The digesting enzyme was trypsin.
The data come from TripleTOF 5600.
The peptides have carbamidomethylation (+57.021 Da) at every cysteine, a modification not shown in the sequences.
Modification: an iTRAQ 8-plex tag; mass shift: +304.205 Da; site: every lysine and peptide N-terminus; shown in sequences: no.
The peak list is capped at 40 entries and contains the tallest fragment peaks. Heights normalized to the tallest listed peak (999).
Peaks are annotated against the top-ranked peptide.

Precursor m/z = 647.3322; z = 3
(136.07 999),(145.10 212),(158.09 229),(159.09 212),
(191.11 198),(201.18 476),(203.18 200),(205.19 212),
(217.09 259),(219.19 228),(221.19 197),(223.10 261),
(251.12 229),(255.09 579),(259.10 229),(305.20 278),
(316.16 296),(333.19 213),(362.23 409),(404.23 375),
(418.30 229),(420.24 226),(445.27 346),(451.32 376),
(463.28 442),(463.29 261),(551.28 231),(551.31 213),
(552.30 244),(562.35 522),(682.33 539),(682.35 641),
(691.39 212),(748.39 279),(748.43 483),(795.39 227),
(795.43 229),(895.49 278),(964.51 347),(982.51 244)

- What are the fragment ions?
  333.19 → y3 +TGR
404.23 → y4 +A
682.33 → y6 +MF
362.23 → b1 +G
463.28 → b2 +T
562.35 → b3 +V
691.39 → b4 +E
748.43 → b5 +G
895.49 → b6 +F
982.51 → b7 +S
158.09 → y1-NH3
316.16 → y3-NH3
445.27 → b2-H2O
964.51 → b7-H2O
136.07 → imm(Y)

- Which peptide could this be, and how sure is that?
  1. GTVEGFSYIMFATGR 0.99

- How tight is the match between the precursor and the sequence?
  The theoretical value, m/z 647.3345, yields a relative error of -3.5 ppm.

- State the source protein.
  Glutathione reductase (Ahy_A06g026393, A0A445CKD7), residues 330 to 344.